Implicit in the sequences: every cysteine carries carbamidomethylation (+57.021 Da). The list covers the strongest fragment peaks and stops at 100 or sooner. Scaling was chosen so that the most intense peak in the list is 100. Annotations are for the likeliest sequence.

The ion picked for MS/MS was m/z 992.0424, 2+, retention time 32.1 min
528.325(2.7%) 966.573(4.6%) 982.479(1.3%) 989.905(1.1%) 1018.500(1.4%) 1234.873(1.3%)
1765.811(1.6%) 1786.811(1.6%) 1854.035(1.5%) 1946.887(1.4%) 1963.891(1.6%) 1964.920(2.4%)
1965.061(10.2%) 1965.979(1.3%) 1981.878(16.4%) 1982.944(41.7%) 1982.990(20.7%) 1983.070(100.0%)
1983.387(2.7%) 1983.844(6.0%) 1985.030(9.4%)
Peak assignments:
- 528.33: y4
- 966.57: y8
- 1854.04: y16
- 1983.07: prec
Suggested sequence: EGKFNNEVVPVEIPQRK [0.60]
Measured neutral mass: 1982.070 Da

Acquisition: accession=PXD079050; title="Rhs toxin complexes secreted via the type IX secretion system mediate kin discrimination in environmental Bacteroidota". Biological source: Chryseobacterium nematophagum. Conditions of this sample: material: culture supernatant (secreted proteins); time: overnight culture; extract: TCA precipitation. Peptides were produced with trypsin as the protease. The instrument used was timsTOF HT.